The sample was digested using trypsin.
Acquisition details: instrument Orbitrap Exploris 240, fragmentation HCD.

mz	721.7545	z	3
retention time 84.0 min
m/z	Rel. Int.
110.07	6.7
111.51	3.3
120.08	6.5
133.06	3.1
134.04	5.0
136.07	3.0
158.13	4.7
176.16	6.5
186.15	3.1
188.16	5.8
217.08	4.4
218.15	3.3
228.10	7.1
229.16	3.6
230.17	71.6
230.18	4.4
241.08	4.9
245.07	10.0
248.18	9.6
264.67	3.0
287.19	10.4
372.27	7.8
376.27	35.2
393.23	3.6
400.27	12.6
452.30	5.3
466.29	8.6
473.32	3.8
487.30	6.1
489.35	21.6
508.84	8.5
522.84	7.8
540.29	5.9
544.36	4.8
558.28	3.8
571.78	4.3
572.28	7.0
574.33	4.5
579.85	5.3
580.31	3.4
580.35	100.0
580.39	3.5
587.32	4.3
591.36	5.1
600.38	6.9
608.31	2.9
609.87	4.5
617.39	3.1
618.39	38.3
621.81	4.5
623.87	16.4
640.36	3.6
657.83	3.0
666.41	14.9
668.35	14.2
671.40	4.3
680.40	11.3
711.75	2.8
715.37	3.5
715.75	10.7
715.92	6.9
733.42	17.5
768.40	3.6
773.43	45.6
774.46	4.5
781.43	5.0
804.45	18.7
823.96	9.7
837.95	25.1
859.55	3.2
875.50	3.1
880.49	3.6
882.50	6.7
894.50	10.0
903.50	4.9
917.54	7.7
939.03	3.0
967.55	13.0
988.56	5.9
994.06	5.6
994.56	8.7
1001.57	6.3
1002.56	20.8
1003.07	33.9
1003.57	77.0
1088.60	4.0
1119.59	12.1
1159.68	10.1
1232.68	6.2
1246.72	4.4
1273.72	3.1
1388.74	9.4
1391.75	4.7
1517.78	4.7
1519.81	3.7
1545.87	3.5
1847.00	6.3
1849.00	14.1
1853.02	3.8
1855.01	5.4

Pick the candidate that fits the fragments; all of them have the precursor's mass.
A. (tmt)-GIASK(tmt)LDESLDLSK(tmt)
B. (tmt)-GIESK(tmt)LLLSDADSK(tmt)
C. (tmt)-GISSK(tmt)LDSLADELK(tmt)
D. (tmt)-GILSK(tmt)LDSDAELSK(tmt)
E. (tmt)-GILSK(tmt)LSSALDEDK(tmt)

Best fit: C
Number of matched b and y ions: 7 for A, 8 for B, 25 for C, 7 for D and 7 for E.

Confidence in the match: 0.99
Assignments: y1 (376.27), y2 (489.35), y3 (618.39), y4 (733.42), y5 (804.45), y6 (917.54), y8 (1119.59), y9 (1232.68), y12++ (882.50), y13++ (939.03), b1 (287.19), b2 (400.27), b3 (487.30), b4 (574.33), b5++ (466.29), b6++ (522.84), b7 (1159.68), b7++ (580.35), b8 (1246.72), b8++ (623.87), b9++ (680.40), b10++ (715.92), b11 (1545.87), b11++ (773.43), b12++ (837.95), b13++ (894.50), y3-H2O (600.38), b9-H2O++ (671.40), a2 (372.27), precursor-H2O+++ (715.75), internal-DE-CO (217.08), internal-DE (245.07), tag ion (230.17)